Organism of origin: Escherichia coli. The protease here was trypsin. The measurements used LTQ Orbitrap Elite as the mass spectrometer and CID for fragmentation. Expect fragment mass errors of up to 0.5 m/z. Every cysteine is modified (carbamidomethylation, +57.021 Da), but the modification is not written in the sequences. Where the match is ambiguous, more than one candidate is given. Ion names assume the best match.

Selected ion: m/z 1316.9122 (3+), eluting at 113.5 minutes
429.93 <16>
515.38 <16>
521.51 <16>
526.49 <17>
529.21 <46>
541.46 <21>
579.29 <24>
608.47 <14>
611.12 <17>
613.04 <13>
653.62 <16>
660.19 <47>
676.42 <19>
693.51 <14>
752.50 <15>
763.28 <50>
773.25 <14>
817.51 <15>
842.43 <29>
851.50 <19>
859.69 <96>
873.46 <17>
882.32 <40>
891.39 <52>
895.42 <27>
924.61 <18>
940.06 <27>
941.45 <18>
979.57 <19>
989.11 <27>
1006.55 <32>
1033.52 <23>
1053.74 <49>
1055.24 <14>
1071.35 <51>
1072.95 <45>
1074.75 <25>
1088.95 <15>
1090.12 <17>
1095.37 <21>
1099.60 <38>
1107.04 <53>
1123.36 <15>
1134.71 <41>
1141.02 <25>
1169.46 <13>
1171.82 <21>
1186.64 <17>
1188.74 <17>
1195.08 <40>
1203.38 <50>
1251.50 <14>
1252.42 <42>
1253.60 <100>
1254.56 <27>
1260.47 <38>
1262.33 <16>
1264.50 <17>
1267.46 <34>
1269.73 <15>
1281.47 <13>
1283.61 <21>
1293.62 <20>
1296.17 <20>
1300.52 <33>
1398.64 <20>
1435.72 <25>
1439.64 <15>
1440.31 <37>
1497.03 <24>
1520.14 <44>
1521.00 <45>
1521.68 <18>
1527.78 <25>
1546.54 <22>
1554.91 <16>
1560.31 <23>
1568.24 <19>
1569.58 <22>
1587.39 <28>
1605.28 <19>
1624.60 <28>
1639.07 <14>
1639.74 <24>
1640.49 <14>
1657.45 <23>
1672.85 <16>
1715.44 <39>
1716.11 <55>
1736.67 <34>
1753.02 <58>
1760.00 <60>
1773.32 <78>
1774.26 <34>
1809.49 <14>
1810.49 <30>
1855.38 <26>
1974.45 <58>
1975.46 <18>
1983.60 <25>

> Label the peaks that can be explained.
660.19 is y5 | 842.43 is y7-NH3 | 859.69 is y7 or y14 2+ | 1006.55 is y8 | 1053.74 is y17 2+ | 1071.35 is b9 | 1088.95 is y18 2+ | 1107.04 is b19-H2O 2+ | 1134.71 is y9 | 1203.38 is y20 2+ | 1267.46 is y21 2+ | 1300.52 is b11 | 1439.64 is y24 2+ | 1521.68 is y25 2+ | 1657.45 is b14 | 1760.00 is b30 2+

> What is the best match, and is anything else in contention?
{"NQYDSGDQYNDDEIDAMQQDELARQFAQTQQQR": "99%"}